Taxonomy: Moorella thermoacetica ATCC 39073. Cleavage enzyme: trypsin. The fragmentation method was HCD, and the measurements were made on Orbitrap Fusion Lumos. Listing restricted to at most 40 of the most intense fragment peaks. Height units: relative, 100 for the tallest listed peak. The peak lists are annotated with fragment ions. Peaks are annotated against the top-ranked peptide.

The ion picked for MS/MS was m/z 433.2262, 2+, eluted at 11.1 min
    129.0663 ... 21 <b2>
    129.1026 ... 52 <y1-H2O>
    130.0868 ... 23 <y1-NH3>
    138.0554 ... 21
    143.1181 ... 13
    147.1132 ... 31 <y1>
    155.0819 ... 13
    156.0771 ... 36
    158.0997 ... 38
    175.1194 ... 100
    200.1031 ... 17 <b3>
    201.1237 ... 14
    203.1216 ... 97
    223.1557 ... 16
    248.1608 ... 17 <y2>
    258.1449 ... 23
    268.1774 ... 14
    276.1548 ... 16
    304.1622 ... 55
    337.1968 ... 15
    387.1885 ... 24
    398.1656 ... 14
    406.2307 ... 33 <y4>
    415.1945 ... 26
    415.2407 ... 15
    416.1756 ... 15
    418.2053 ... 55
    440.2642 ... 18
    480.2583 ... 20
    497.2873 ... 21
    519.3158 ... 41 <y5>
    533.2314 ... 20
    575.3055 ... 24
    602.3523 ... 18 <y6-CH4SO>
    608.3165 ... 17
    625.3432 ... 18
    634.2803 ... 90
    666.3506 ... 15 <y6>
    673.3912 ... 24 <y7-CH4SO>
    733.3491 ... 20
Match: GAAM[+15.9949]IGTTK
Probability correct: 99%
Modifications: oxidation on M4; Molecular formula: C35H64N10O13S; Calculated monoisotopic mass: 864.4375 Da; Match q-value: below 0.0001; From protein: Adenylosuccinate synthetase (purA, Q2RG43); Residues: 121-129; Stretches of unproven order: G1-A2, G6-T7